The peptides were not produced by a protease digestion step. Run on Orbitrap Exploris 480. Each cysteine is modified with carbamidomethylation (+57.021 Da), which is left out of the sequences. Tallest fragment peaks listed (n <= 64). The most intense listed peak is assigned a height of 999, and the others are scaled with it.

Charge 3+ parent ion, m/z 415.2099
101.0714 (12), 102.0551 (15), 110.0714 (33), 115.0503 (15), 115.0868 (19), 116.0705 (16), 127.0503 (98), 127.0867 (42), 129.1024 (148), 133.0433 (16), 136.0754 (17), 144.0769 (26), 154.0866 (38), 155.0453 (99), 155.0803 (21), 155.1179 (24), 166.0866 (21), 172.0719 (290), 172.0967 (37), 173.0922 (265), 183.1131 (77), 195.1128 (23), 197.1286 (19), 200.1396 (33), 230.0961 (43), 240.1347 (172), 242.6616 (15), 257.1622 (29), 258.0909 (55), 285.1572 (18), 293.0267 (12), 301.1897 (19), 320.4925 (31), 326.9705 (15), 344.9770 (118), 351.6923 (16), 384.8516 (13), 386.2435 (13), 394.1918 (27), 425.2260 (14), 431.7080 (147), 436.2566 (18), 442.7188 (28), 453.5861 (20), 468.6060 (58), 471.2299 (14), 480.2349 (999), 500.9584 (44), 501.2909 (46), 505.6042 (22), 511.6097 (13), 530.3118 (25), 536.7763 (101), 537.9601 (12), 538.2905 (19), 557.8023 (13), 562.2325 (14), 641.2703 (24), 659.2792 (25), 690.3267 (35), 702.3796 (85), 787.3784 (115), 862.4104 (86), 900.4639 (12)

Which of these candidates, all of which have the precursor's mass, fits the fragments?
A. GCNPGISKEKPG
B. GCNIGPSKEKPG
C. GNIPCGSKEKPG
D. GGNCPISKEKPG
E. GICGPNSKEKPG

C
The matched b and y ions number 2 for A, 2 for B, 10 for C, 3 for D and 2 for E.

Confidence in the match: 0.99
Peaks accounted for: 173.0922 [y(2)]; 301.1897 [y(3)]; 702.3796 [y(7)]; 351.6923 [y(7)++]; 862.4104 [y(8)]; 431.7080 [y(8)++]; 480.2349 [y(9)++]; 320.4925 [y(9)+++]; 536.7763 [y(10)++]; 172.0719 [b(2)]; 285.1572 [b(3)]; 155.0803 [y(2)-H2O]; 471.2299 [y(9)-H2O++]; 155.0453 [b(2)-NH3]; 144.0769 [a(2)]; 257.1622 [a(3)]; 230.0961 [internal PC-CO]; 258.0909 [internal PC]; 386.2435 [internal KEK]; 659.2792 [internal PCGSKE]; 102.0551 [immonium E]; 133.0433 [immonium C(cam)]